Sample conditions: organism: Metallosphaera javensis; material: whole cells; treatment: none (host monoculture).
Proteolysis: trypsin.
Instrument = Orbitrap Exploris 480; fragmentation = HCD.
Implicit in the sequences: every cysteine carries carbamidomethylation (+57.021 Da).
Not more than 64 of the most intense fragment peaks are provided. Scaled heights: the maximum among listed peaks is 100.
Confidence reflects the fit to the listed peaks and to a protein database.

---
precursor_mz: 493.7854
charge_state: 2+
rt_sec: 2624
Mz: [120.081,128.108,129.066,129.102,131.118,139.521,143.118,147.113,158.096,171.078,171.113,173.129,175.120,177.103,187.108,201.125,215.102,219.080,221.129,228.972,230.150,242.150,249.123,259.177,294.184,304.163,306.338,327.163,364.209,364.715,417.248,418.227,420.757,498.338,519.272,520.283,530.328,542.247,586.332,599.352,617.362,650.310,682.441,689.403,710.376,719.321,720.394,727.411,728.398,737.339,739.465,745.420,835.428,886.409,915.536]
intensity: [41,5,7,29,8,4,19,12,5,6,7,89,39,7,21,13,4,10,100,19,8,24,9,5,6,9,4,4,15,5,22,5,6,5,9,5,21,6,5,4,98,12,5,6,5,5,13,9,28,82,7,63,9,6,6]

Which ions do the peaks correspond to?
b_2 at 129.066, y_1 at 175.120, b_3 at 242.150, y_2 at 304.163, y_6-H2O++ at 364.209, y_3 at 417.248, y_7-H2O++ at 420.757, y_4 at 530.328, y_5-H2O at 599.352, y_5 at 617.362, y_6-H2O at 727.411, y_6-NH3 at 728.398, y_6 at 745.420, y_8 at 915.536

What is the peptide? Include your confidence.
AGLQSILER
ID confidence: almost certain, 99%

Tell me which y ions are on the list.
y1, y2, y3, y4, y5, y6 and y8.